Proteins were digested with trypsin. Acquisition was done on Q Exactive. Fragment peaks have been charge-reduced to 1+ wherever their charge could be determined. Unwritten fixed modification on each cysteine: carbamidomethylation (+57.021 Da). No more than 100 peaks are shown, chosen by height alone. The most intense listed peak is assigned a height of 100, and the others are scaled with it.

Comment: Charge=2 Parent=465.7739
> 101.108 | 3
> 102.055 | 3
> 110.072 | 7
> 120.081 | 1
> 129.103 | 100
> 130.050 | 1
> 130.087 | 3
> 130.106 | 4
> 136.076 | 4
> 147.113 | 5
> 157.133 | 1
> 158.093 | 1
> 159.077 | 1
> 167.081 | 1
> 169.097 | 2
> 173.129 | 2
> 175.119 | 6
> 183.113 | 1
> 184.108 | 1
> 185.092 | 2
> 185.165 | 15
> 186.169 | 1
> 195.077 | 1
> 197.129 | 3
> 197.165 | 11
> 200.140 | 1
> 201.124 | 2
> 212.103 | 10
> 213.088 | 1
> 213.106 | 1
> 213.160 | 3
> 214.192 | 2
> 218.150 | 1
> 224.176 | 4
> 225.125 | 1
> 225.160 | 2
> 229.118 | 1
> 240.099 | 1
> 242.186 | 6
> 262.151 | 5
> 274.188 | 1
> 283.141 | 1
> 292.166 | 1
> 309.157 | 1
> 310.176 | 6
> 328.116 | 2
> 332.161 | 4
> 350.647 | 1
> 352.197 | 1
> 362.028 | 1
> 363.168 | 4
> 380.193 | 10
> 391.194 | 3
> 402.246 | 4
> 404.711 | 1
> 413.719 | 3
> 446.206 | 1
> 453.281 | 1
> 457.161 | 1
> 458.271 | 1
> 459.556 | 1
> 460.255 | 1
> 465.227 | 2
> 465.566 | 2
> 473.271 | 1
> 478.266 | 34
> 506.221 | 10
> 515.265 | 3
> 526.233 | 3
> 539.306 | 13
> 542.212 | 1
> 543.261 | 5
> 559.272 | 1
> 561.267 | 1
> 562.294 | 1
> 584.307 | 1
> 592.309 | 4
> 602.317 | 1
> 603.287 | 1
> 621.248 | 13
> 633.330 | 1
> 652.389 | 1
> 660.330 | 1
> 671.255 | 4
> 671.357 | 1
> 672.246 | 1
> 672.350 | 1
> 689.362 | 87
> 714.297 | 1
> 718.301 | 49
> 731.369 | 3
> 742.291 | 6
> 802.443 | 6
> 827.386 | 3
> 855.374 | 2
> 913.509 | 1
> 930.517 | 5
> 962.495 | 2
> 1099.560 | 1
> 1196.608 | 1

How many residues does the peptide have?
8 residues long.

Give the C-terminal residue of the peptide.
K, lysine.

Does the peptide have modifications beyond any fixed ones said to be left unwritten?
No, none.

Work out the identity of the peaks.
[(129.10, "y_1-18"), (689.36, "y_6"), (478.27, "y_4"), (380.19, "internal PNPA"), (802.44, "y_7"), (242.19, "b_2"), (310.18, "y_2"), (147.11, "y_1"), (592.31, "y_5"), (130.11, "y_1-18 isotope"), (224.18, "b_2-18"), (136.08, "imm(Y)"), (332.16, "internal PAY"), (101.11, "a_1"), (130.09, "y_1-17"), (225.16, "b_2-17"), (214.19, "a_2"), (460.26, "y_4-18"), (309.16, "internal PNP"), (453.28, "b_4"), (292.17, "y_2-18"), (283.14, "internal NPA"), (446.21, "internal NPAY")]

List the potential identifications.
KIPNPAYK (confidence 99%)

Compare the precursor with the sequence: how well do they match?
From the calculated m/z, 465.7740, an error of -0.2 ppm follows.